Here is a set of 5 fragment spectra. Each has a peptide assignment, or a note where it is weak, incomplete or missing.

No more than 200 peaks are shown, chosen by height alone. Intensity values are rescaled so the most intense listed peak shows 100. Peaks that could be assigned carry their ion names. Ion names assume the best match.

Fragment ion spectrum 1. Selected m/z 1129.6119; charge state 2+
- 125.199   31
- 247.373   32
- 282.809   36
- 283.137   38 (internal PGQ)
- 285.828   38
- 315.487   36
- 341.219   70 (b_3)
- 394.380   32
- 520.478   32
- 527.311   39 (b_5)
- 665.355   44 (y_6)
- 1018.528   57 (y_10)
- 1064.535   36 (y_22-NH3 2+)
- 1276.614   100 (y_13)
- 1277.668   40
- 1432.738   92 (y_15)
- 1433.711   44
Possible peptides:
1. IINVSSIVGVSGNPGQANYVAAK (0.90)
Molecular formula: C99H164N28O32 | Calculated mass: 2257.2066 Da | Error: +1.2 ppm | Explained intensity: 60% | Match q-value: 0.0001 | Organism: Bacillus subtilis

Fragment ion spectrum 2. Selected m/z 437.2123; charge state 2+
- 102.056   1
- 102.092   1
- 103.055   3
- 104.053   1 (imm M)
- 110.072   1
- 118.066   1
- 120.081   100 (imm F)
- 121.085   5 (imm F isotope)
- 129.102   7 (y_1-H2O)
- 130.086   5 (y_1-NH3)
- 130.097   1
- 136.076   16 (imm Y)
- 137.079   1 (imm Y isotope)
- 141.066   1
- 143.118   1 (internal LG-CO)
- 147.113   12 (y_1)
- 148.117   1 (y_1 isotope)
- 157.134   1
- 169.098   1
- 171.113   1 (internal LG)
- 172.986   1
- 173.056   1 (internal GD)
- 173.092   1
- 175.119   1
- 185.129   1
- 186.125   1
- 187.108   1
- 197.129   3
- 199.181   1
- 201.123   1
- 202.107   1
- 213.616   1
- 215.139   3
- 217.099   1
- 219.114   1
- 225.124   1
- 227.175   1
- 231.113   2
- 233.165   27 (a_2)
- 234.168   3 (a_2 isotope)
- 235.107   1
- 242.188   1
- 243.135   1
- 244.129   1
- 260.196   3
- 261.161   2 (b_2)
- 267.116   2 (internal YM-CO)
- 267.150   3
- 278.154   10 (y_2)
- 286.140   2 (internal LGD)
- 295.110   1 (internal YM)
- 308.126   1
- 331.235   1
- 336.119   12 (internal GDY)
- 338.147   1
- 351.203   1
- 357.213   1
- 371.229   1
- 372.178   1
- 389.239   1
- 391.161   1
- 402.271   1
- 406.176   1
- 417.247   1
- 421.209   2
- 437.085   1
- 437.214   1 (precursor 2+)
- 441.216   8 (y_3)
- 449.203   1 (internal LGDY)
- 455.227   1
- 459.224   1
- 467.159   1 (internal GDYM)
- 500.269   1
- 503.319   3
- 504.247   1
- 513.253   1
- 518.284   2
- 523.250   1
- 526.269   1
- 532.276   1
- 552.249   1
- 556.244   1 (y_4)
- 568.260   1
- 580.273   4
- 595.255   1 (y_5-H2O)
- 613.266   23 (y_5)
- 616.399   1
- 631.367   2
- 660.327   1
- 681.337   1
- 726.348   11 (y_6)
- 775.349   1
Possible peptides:
1. FLGDYMK (0.99)
Molecular formula: C41H60N8O11S | Calculated mass: 872.4102 Da | Error: -0.2 ppm | Explained intensity: 81% | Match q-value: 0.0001 | Organism: Bacillus subtilis

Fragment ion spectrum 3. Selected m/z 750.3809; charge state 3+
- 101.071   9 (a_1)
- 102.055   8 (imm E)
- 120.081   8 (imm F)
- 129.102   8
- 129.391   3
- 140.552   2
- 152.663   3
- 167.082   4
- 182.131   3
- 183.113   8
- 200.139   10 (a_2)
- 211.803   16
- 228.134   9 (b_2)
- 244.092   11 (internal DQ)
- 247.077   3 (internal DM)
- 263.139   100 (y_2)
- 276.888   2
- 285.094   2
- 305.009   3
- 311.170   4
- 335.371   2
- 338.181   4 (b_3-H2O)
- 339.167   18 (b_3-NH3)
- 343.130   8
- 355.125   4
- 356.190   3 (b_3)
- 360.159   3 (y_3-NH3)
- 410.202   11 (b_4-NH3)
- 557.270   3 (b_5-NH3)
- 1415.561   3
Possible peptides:
1. QVQAFVQVIKDMLDQENPF (0.60)
2. none of these (0.40)

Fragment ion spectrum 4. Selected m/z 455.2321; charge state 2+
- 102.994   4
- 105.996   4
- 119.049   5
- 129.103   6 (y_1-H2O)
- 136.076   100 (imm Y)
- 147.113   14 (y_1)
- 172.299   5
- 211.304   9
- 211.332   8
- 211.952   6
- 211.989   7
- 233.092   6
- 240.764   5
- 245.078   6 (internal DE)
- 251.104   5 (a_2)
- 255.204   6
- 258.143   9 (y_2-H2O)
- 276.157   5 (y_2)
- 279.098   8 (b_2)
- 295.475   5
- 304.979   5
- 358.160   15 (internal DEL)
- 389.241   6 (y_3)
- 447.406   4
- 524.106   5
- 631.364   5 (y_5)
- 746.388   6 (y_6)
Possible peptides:
1. YDELIEK (0.99)
Molecular formula: C41H64N8O15 | Calculated mass: 908.4491 Da | Error: +0.6 ppm | Explained intensity: 68% | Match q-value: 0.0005 | Organism: Bacillus subtilis

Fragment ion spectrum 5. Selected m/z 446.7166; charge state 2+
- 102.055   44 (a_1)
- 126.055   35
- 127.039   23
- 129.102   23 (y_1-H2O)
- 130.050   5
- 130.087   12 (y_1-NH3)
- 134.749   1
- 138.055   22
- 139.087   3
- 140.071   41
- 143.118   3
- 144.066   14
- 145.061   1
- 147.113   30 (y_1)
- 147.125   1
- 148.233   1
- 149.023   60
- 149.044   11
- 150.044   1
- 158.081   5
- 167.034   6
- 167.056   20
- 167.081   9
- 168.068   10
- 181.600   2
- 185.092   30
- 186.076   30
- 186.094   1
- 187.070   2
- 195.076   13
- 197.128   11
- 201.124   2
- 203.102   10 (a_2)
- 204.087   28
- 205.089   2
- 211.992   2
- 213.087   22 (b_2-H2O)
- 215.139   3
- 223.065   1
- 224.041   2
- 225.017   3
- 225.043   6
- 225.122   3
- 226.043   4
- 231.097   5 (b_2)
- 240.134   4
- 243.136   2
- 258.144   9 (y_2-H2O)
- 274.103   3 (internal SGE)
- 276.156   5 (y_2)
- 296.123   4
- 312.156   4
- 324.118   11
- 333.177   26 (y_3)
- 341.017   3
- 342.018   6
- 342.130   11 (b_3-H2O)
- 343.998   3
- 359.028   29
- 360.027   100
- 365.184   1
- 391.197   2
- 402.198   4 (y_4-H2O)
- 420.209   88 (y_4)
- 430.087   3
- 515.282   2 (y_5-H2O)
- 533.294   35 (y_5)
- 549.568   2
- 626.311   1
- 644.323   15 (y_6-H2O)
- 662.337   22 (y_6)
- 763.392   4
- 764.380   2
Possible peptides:
1. ETELSGEK (0.99)
Molecular formula: C36H61N9O17 | Calculated mass: 891.4185 Da | Error: +0.1 ppm | Explained intensity: 38% | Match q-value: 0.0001 | Organism: Bacillus subtilis

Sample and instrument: Source species: Bacillus subtilis subsp. subtilis str. 168. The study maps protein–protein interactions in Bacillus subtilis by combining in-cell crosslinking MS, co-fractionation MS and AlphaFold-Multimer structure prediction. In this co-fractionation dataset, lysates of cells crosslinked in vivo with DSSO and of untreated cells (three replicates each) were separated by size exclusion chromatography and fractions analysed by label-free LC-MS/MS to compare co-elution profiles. Digestion of the proteins employed trypsin. Instrument of acquisition: Q Exactive.